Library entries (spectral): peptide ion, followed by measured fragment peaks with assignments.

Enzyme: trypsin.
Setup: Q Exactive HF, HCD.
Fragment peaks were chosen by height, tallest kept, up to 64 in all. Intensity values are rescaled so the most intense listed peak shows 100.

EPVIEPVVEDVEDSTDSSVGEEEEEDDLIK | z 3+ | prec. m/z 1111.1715
[129.102,6] <y1-H2O> / [130.086,15] <y1-NH3> / [136.075,7] / [147.112,24] <y1> / [169.133,7] <internal PV-CO>
[185.164,9] / [187.107,6] <internal SV> / [197.128,8] <internal PV> / [217.081,5] <internal TD> / [227.065,5] <internal ED-H2O>
[229.117,6] <internal VE> / [243.133,9] <internal IE> / [245.075,7] <internal ED> / [259.091,8] <internal EE> / [260.195,11] <y2>
[280.164,10] / [286.102,9] <internal DST-H2O> / [296.195,5] <internal PVV> / [304.112,6] <internal DST> / [326.169,8] <b3>
[342.201,5] <internal VIE> / [344.143,18] <internal VED> / [373.279,9] <y3> / [393.247,28] / [421.242,27] <b4-H2O>
[425.237,11] <internal EPVV> / [439.253,16] <b4> / [459.169,5] <internal DVED> / [473.185,7] <internal EDVE> / [488.306,14] <y4>
[540.263,15] <internal PVVED> / [550.284,26] <b5-H2O> / [554.279,8] / [568.295,25] <b5> / [603.331,14] <y5>
[603.814,9] / [639.331,8] <internal PVVEDV> / [732.373,13] <y6> / [746.404,5] <b7-H2O> / [764.416,20] <b7>
[768.373,14] / [845.473,4] <b8-H2O> / [861.415,16] <y7> / [863.484,31] <b8> / [883.400,12]
[897.413,5] / [933.287,5] / [990.462,18] <y8> / [992.529,14] <b9> / [1046.374,6]
[1101.487,7] <y9-H2O> / [1107.551,27] <b10> / [1119.501,24] <y9> / [1186.503,5] / [1206.620,18] <b11>
[1248.542,15] <y10> / [1287.552,8] <y11-H2O> / [1305.563,100] <y11> / [1335.659,9] <b12> / [1404.632,18] <y12>
[1450.681,5] <b13> / [1491.660,9] <y13> / [1578.692,8] <y14> / [1693.719,4] <y15>
Reliability: near certain, 99%

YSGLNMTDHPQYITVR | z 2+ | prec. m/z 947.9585
[100.470,5] / [102.055,6] / [109.454,5] / [110.071,6] <imm(H)> / [120.081,8]
[120.933,5] / [129.066,6] / [136.075,13] <imm(Y)> / [175.118,28] <y1> / [195.929,6]
[205.096,5] / [223.875,13] / [239.105,5] / [258.109,7] / [258.143,8] <internal SGL>
[269.452,6] / [285.155,7] <internal GLN> / [290.113,21] <b3-H2O> / [308.123,15] <b3> / [368.156,9]
[375.234,16] <y3> / [393.212,10] / [410.202,6] / [438.748,5] / [468.498,5]
[488.318,6] <y4> / [509.274,8] / [535.251,11] <b5> / [612.718,5] / [651.383,7] <y5>
[737.859,7] <y12 2+> / [738.354,9] <y12 2+ 13C> / [742.372,7] / [742.708,27] / [743.043,20]
[779.436,6] <y6> / [822.910,15] <y14 2+> / [851.913,7] / [852.420,12] / [866.421,8] <y15 2+>
[866.922,15] <y15 2+ 13C> / [876.491,100] <y7> / [890.897,6] / [899.912,8] / [908.467,7]
[908.961,9] / [925.941,6] / [930.932,7] / [938.944,9] <parent-H2O 2+> / [939.447,18] <parent-NH3 2+>
[991.424,14] <a9> / [1000.503,6] / [1013.549,58] <y8> / [1017.532,6] / [1018.547,8]
[1019.418,20] <b9> / [1064.530,12] / [1065.026,20] / [1105.056,8] / [1113.560,23]
[1128.570,16] <y9> / [1229.626,29] <y10> / [1360.651,14] <y11> / [1474.710,8] <y12>
Reliability: near certain, 99%